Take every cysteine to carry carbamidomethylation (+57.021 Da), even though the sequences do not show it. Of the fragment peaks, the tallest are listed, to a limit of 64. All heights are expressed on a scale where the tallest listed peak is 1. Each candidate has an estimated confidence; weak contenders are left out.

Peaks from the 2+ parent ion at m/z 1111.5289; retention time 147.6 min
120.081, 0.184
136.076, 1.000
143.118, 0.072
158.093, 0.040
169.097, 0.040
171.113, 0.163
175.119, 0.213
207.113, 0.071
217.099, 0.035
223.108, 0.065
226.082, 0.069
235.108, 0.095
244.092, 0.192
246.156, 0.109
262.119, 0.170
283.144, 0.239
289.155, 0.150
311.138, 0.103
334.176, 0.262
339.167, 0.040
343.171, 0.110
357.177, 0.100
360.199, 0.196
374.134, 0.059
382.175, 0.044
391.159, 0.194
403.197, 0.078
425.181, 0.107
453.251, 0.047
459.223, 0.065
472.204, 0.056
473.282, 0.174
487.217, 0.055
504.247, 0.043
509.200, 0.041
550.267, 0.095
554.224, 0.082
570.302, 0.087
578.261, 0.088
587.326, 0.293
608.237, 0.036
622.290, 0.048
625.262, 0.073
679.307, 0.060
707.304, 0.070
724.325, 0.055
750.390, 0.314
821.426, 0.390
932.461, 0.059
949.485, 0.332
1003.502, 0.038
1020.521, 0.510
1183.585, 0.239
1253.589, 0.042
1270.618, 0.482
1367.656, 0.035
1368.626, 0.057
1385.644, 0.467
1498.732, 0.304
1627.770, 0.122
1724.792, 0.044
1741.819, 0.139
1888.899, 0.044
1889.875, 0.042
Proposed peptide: VAYFNELDSYAQAYNLNAR, 99%
Share of listed intensity explained: 89%
Cleavages seen: 17 of 18
From protein: UDP-glucose 6-dehydrogenase (ugd, B4F145)
Protein positions: 208-226
Order not fixed by the main ion series: V1-A2
Peak annotations: 175.119 y1 +R, 246.156 y2 +A, 360.199 y3 +N, 473.282 y4 +L, 587.326 y5 +N, 750.390 y6 +Y, 821.426 y7 +A, 949.485 y8 +Q, 1020.521 y9 +A, 1183.585 y10 +Y, 1270.618 y11 +S, 1385.644 y12 +D, 1498.732 y13 +L, 1627.770 y14 +E, 1741.819 y15 +N, 171.113 b2 +VA, 334.176 b3 +Y, 724.325 b6 +FNE, 158.093 y1-17, 343.171 y3-17, 570.302 y5-17, 932.461 y8-17, 1003.502 y9-17, 1253.589 y11-17, 1368.626 y12-17, 1724.792 y15-17, 578.261 b5-17, 707.304 b6-17, 143.118 a2, 207.113 int(AY-28), 226.082 int(NE-18), 235.108 int(AY), 244.092 int(NE), 262.119 int(FN), 283.144 int(YF-28), 311.138 int(YF), 339.167 int(NEL-18), 357.177 int(NEL), 382.175 int(AYF), 391.159 int(FNE), 425.181 int(YFN), 472.204 int(NELD), 504.247 int(FNEL), 554.224 int(YFNE), 120.081 immonium F, 136.076 immonium Y

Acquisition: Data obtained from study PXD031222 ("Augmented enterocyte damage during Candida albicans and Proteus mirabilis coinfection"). Organisms in this study: Candida albicans and Proteus mirabilis HI4320. Sample conditions: strain: HI4320; medium: KBM cell culture medium; treatment: none (unconditioned medium); time: 5 h. Digested with trypsin. Spectrometer: Q Exactive HF.